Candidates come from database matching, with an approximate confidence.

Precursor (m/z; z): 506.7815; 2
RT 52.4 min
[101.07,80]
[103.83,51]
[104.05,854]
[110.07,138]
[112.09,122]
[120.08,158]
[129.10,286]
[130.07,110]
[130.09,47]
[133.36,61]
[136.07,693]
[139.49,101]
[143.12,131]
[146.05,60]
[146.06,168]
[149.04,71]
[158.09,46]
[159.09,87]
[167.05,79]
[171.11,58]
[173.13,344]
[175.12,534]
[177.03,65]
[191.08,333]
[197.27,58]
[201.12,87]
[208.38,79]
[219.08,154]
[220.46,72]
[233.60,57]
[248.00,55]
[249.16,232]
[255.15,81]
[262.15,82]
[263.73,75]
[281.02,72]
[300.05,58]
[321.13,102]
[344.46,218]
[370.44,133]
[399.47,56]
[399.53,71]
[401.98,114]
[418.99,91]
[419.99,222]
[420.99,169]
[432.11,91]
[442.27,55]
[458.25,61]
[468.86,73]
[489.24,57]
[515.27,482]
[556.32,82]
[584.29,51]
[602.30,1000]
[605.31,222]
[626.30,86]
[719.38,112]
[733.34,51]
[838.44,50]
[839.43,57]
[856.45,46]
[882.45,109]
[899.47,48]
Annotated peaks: 175.12 -> y1 | 899.47 -> y6 | 838.44 -> b6 | 158.09 -> y1-NH3 | 556.32 -> y4-NH3 | 719.38 -> y5-NH3 | 882.45 -> y6-NH3 | 249.16 -> a2 | 112.09 -> imm R-NH3 | 136.07 -> imm Y
ID: LYYLRER (fairly high, 90%)
Backbone bonds with an ion: 2 of 6 | From protein: Large ribosomal subunit protein bL19 (rplS, P0A7K8) | Location: 97-103 | Precursor neutral mass: 1011.548 Da | Order not shown by the fragments: Y2-E6

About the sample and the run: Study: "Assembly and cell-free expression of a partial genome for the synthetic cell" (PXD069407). The sample: material: cell-free expression reaction (PURE system); time: 16 h at 37 °C; extract: tryptic digest. The digesting enzyme was trypsin. Instrument used: Q Exactive.